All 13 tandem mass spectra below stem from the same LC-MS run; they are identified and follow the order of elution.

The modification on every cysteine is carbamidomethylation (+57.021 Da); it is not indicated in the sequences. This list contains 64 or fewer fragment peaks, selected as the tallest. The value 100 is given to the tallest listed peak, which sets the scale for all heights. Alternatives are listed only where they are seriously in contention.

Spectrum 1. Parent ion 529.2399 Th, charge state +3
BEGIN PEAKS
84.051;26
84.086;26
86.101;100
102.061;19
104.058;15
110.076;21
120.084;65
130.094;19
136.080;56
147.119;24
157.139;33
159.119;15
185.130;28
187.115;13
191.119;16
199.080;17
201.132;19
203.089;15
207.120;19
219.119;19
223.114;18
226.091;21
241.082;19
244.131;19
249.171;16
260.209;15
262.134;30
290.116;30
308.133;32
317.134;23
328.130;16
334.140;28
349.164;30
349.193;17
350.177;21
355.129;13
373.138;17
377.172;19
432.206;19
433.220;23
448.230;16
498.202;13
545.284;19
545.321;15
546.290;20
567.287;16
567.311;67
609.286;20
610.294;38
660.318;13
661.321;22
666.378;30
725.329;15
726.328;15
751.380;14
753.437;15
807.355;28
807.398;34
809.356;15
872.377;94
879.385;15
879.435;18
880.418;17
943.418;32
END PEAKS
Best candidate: MANEEEESVGSYIK [high]
PTMs: none | Intensity explained: 19% | Observed mass: 1584.698 Da
Marked peaks: a1 (104.058), y1-NH3 (130.094), Imm-Y (136.080), y1 (147.119), b2 (203.089), y2 (260.209), b3 (317.134), y8-NH3++ (433.220), y5 (567.311), y6 (666.378), y7 (753.437)

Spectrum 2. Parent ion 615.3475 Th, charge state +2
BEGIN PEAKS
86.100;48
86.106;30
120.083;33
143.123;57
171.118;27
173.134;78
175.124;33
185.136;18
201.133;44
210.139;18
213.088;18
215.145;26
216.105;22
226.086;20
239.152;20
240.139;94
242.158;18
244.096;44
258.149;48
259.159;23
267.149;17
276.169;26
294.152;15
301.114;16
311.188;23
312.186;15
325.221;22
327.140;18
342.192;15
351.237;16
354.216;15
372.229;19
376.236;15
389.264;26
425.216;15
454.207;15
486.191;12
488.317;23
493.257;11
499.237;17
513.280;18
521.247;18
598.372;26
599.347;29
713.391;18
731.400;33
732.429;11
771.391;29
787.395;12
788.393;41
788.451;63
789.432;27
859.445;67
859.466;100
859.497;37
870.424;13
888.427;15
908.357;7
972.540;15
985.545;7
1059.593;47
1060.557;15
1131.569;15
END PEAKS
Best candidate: GLSLAGDQVLTR [very high]
PTMs: none | Intensity explained: 51% | Observed mass: 1228.680 Da
Marked peaks: Imm-L/I (86.100), a2 (143.123), b2 (171.118), y1 (175.124), int. LT (215.145), int. DQ-CO (216.105), b3-H2O (240.139), int. LAG (242.158), int. DQ (244.096), b3 (258.149), y2 (276.169), int. GDQ (301.114), y3-NH3 (372.229), y3 (389.264), y4 (488.317), y5-H2O (598.372), y5-NH3 (599.347), y6-H2O (713.391), y6 (731.400), y7-NH3 (771.391), y7 (788.451), y8 (859.466), y9 (972.540), y10 (1059.593)

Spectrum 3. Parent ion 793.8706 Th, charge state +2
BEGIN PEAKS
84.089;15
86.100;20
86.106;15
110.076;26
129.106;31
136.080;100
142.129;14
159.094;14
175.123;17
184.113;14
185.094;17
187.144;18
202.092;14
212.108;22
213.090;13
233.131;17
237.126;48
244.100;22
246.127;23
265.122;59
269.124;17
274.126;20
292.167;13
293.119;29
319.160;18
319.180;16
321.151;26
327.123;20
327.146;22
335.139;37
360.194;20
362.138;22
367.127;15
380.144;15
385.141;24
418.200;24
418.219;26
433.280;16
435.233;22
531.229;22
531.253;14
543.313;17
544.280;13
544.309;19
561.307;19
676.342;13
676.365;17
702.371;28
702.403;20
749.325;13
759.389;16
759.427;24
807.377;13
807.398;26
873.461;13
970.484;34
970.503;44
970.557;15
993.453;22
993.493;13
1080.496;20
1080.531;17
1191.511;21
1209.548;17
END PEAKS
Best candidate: LTYESWMDQTGKK [very high]
PTMs: none | Intensity explained: 19% | Species: Helicobacter pylori | Observed mass: 1585.727 Da
Marked peaks: a1 (86.100), y1-H2O (129.106), Imm-W (159.094), a2 (187.144), b3-H2O (360.194), y4 (433.280), y5-H2O (543.313), y5-NH3 (544.309), y6 (676.365), y7 (807.398), y8 (993.493), y9 (1080.531), y10-H2O (1191.511), y10 (1209.548)

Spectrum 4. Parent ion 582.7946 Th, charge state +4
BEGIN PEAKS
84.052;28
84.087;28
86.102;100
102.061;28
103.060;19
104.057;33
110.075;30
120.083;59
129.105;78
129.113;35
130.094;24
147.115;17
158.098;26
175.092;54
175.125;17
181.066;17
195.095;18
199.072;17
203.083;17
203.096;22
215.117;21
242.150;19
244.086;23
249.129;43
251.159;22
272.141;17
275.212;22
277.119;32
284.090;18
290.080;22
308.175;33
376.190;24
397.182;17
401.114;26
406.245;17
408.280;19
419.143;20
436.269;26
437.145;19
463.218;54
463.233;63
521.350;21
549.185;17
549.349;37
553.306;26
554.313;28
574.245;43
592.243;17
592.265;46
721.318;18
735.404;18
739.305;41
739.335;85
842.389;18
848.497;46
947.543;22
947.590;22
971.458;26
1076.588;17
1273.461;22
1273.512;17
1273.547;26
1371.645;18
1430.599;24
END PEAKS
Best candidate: KGHLILGEVEQDNGVFESSGGR [high]
PTMs: none | Intensity explained: 38% | Species: Helicobacter pylori | Observed mass: 2327.149 Da
Marked peaks: Imm-F (120.083), Imm-R (129.113), y1-NH3 (158.098), y1 (175.125), y2-NH3 (215.117), y3-NH3 (272.141), int. GHL (308.175), y4 (376.190), b4 (436.269), int. VFES (463.218), y5 (463.233), a5 (521.350), b5 (549.349), y6-H2O (574.245), y6 (592.265), y7-H2O (721.318), y7 (739.335), b8 (848.497), b9 (947.590), b10 (1076.588)

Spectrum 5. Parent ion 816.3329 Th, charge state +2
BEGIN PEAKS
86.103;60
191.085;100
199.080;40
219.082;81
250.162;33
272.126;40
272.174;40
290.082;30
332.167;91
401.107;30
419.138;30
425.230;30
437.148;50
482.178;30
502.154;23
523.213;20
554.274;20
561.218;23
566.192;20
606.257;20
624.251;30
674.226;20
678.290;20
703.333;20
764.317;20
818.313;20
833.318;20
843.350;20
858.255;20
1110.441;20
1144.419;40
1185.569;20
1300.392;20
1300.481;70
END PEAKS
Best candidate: M(+15.99)AIGVGDEECEFMK [high]
PTMs: oxidation on M1 | Intensity explained: 45% | Species: Helicobacter pylori | Observed mass: 1630.651 Da
Marked peaks: a2 (191.085), b2 (219.082), int. VGD (272.126), b3 (332.167), int. CEF-H2O (419.138), y3 (425.230), int. CEF (437.148), y4 (554.274), int. ECEF (566.192), y6 (843.350), y9 (1144.419)

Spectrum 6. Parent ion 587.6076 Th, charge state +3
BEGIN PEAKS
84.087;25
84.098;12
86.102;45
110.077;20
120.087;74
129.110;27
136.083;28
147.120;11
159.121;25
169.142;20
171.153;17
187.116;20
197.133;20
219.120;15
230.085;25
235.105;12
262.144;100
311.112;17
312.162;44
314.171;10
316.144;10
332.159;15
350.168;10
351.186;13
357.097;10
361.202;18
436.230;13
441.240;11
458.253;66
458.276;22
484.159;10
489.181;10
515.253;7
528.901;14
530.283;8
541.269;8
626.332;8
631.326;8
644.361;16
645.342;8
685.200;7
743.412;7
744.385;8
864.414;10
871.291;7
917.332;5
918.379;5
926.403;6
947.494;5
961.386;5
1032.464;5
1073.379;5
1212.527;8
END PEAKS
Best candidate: SVYM(+15.99)GDSDFVSVPVDK [high]
PTMs: oxidation on M4 | Intensity explained: 29% | Observed mass: 1759.801 Da
Marked peaks: y2 (262.144), y6-NH3++ (314.171), b3-H2O (332.159), b3 (350.168), y3 (361.202), y4-NH3 (441.240), y4 (458.253), y6-H2O (626.332), y6 (644.361), y7 (743.412), b8 (871.291)

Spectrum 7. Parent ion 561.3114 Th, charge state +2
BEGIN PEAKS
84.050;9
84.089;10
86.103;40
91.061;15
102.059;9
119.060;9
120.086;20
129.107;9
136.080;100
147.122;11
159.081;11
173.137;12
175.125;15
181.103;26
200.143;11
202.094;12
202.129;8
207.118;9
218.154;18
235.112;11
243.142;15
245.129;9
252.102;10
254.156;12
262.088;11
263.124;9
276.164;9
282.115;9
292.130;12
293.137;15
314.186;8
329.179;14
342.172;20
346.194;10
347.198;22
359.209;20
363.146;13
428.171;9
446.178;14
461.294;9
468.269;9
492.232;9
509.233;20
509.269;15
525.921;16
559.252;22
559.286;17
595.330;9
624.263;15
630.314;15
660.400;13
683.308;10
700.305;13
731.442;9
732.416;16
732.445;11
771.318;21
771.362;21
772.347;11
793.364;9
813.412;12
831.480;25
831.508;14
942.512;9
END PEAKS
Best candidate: YQVASLLEAK [very high]
PTMs: none | Intensity explained: 23% | Observed mass: 1120.608 Da
Marked peaks: Imm-E (102.059), y1-H2O (129.107), a1 (136.080), y2-H2O (200.143), y2 (218.154), b2 (292.130), y3-H2O (329.179), y3 (347.198), y6 (660.400), y7 (731.442)

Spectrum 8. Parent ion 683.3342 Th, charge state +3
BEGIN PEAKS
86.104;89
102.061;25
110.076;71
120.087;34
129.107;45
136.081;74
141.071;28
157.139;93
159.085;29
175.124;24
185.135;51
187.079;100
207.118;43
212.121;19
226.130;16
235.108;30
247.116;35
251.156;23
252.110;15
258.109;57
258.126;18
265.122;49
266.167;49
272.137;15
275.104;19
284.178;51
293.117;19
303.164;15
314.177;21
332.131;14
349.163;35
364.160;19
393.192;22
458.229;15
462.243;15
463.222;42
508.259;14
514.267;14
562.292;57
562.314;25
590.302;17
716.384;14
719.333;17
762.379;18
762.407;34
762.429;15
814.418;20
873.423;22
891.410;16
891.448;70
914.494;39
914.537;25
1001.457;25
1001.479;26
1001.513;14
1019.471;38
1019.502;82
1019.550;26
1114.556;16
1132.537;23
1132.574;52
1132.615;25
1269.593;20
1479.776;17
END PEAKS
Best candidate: GEAYFPNHLQESIVSSNR [very high]
PTMs: none | Intensity explained: 27% | Species: Helicobacter pylori | Observed mass: 2046.981 Da
Marked peaks: y1 (175.124), b3 (258.109), y2-NH3 (272.137), int. PNH (349.163), int. LQES (458.229), int. PNHL (462.243), y4 (463.222), y5 (562.292), int. PNHLQ (590.302), y7 (762.407), y14++ (814.418), y8-H2O (873.423), y8 (891.448), y9-H2O (1001.513), y9 (1019.502), y10-H2O (1114.556), y10 (1132.615)

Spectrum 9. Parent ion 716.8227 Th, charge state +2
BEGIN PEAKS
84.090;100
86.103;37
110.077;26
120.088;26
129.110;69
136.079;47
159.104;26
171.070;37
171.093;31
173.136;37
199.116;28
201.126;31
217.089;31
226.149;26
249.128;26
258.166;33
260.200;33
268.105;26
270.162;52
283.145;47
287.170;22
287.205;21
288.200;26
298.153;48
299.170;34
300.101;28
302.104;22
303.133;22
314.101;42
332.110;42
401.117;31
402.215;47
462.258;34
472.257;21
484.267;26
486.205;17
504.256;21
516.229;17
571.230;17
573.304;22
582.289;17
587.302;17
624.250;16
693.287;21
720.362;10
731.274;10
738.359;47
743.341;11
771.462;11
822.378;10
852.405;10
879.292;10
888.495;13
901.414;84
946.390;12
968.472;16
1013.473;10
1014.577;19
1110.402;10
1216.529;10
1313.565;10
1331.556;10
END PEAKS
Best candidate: TDDSLYFEDSLK [very high]
PTMs: none | Intensity explained: 24% | Species: Helicobacter pylori | Observed mass: 1431.631 Da
Marked peaks: b2 (217.089), y2 (260.200), b3-H2O (314.101), b3 (332.110), b4-H2O (401.117), y4 (462.258), y5-H2O (573.304), y6-H2O (720.362), y6 (738.359), y7 (901.414), y10 (1216.529), y11-H2O (1313.565), y11 (1331.556)

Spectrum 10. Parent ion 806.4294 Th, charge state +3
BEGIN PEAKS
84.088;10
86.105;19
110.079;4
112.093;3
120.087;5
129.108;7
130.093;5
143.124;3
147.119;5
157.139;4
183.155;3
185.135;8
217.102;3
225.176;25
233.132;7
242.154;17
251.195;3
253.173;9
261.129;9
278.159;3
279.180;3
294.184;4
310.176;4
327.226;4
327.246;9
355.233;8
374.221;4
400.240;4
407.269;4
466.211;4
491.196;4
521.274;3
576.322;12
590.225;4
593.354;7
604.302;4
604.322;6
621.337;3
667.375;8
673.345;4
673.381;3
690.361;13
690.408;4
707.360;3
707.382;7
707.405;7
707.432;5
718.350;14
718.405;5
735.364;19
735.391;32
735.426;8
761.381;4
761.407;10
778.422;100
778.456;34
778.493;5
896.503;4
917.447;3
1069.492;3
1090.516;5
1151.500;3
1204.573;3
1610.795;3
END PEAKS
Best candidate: IAGIIITHAHEDHIGATPYLFK [high]
PTMs: none | Intensity explained: 15% | Species: Helicobacter pylori | Observed mass: 2416.266 Da
Marked peaks: y1 (147.119), a2 (157.139), b2 (185.135), b3 (242.154), y2 (294.184), a4 (327.246), b4 (355.233), y3 (407.269), y5 (667.375), b14++ (761.407), y8 (896.503)

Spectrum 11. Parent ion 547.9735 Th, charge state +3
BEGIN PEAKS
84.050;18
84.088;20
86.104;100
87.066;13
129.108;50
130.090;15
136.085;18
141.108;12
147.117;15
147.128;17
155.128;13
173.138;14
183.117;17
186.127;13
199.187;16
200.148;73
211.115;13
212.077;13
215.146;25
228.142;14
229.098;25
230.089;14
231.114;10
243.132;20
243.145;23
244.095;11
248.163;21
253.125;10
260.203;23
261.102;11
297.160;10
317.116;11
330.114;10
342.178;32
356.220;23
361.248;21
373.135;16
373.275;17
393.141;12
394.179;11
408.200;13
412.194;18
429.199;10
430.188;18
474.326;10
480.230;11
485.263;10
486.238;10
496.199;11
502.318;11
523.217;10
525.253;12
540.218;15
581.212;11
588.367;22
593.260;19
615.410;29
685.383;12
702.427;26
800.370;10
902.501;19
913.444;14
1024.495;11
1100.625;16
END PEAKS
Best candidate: NIEGKDQEILEILK [very high]
PTMs: none | Intensity explained: 16% | Species: Helicobacter pylori | Observed mass: 1640.899 Da
Marked peaks: y1-NH3 (130.090), y1 (147.117), b2-NH3 (211.115), b2 (228.142), y4-NH3++ (243.145), y2 (260.203), y3 (373.275), y4 (502.318), b5-NH3 (525.253), y5 (615.410), y9 (1100.625)

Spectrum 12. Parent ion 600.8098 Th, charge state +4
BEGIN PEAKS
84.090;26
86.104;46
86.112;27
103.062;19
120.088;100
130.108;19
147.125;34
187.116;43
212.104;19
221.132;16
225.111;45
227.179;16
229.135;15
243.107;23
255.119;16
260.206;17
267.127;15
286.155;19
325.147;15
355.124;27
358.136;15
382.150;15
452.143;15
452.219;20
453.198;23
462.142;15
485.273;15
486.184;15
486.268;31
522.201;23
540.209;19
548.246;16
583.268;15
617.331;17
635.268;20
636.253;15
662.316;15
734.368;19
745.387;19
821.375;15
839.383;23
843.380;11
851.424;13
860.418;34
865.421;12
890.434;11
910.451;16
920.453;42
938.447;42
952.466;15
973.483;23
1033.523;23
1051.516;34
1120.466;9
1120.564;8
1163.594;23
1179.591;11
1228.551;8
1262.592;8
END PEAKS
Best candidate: VSVISHNNSLQTFLDNQQDLK [high]
PTMs: none | Intensity explained: 31% | Observed mass: 2399.210 Da
Marked peaks: y2 (260.206), int. DNQ (358.136), int. ISHN (452.219), y4-H2O (485.273), int. DNQQ (486.184), y4-NH3 (486.268), y6 (745.387), y7-NH3 (843.380), b8 (851.424), y7 (860.418), a9 (910.451), b9-H2O (920.453), b9 (938.447), y8 (973.483), b10-H2O (1033.523), b10 (1051.516), y9 (1120.564), b11 (1179.591), b12-H2O (1262.592)

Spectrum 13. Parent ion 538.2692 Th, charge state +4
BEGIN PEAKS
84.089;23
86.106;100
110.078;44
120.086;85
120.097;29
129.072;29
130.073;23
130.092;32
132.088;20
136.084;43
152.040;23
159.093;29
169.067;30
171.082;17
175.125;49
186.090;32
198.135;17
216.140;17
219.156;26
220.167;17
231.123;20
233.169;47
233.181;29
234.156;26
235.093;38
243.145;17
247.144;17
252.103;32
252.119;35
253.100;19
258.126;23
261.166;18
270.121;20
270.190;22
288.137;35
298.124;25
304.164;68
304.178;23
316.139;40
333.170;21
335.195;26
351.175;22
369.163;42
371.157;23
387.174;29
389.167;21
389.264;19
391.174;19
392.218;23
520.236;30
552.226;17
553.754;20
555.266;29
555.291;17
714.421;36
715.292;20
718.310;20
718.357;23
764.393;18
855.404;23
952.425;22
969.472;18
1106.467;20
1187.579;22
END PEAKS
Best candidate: GQFLEWAIVHNHYYGTSK [high]
PTMs: none | Intensity explained: 28% | Species: Helicobacter pylori | Observed mass: 2149.048 Da
Marked peaks: y3-H2O++ (159.093), b2-NH3 (169.067), b2 (186.090), y2-H2O (216.140), b3-NH3 (316.139), b3 (333.170), y3 (335.195), y6-NH3++ (351.175), int. EWA-H2O (369.163), int. EWA (387.174), int. HNH (389.167), y4 (392.218), y9++ (553.754), y5 (555.266), y6 (718.357), y7 (855.404), y8-NH3 (952.425), y8 (969.472), y9 (1106.467), y10-H2O (1187.579)

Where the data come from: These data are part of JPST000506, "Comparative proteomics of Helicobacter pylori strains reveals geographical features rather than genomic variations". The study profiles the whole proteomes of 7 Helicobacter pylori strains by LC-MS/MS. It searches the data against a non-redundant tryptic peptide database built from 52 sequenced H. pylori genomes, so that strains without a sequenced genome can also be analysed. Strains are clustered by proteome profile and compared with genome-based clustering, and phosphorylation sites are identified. Digestion enzyme: trypsin.